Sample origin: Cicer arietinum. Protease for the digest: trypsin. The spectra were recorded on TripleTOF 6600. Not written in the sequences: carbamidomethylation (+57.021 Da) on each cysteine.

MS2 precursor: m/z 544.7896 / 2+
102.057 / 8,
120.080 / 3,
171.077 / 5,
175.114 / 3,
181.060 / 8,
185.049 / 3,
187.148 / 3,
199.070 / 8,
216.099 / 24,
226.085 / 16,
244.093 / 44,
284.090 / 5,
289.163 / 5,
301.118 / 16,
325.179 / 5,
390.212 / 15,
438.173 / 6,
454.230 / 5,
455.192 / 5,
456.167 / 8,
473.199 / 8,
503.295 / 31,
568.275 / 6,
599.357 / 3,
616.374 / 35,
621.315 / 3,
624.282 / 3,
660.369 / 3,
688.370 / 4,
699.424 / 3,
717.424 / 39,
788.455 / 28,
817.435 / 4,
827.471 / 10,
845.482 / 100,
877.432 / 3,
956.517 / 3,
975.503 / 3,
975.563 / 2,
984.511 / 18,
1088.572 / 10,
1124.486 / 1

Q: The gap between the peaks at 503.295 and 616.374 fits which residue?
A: gap=113.079; residue=leucine or isoleucine (L/I); residue mass=113.084

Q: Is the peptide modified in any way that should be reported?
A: No.

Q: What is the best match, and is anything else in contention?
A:
  NEGATILTGGR: 99%

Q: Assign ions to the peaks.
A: y3 (289.163) | y4 (390.212) | y5 (503.295) | y6 (616.374) | y7 (717.424) | y8 (788.455) | y9 (845.482) | b2 (244.093) | b3 (301.118) | b5 (473.199) | y6-NH3 (599.357) | y7-H2O (699.424) | y9-H2O (827.471) | y10-H2O (956.517) | b2-H2O (226.085) | b3-NH3 (284.090) | b5-H2O (455.192) | b5-NH3 (456.167) | b6-H2O (568.275) | a2 (216.099) | precursor (1088.572) | immonium E (102.057)

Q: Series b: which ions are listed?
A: b2, b3 and b5.

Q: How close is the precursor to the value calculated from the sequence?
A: Theory gives m/z 544.7884; the error is then +2.3 ppm.

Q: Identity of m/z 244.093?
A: m/z 244.093 is assigned as b2, that is, the first 2 residues (NE), charge 1+.

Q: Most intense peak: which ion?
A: The peak at m/z 845.482 comes from y9, that is, the last 9 residues (GATILTGGR), charge 1+.